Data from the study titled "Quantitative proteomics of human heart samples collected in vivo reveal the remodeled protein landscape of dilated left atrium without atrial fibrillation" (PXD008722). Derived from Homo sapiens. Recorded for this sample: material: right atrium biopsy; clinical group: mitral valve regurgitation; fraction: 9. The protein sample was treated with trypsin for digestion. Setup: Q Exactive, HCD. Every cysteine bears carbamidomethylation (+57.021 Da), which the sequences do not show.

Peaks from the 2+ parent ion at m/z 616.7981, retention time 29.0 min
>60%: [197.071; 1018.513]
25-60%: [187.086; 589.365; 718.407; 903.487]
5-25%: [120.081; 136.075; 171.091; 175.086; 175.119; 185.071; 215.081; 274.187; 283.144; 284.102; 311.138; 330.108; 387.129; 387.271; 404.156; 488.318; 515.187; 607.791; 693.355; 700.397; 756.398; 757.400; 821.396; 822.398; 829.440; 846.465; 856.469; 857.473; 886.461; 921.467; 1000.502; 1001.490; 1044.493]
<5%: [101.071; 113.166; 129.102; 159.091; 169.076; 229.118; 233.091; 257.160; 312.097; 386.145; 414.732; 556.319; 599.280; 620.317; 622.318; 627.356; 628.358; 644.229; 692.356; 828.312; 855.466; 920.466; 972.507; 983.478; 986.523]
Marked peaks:
ion	m/z
y1	175.12
y2	274.19
y3	387.27
y4	488.32
y5	589.37
y6	718.41
y7	846.47
y8	903.49
y9	1018.51
b1	215.08
b2	330.11
b3	387.13
b4	515.19
b5	644.23
y2-NH3	257.16
y6-H2O	700.40
y7-NH3	829.44
y7-H2O++	414.73
y8-NH3	886.46
y9-H2O	1000.50
y9-NH3	1001.49
b2-H2O	312.10
b7-H2O	828.31
a1	187.09
prec-H2O++	607.79
Q immonium	101.07
W immonium	159.09
Best candidate: [Formyl]-WDGQETTLVR
Estimated confidence: highly likely, 85%
Could also be: none in contention
Modified residues: formylation on the N-terminus
Elemental formula: C53H81N15O19
Precursor mass error: -1.4 ppm
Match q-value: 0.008
Taxon: Homo sapiens
Observed mass: 1231.582 Da
Residues the ladder does not order: none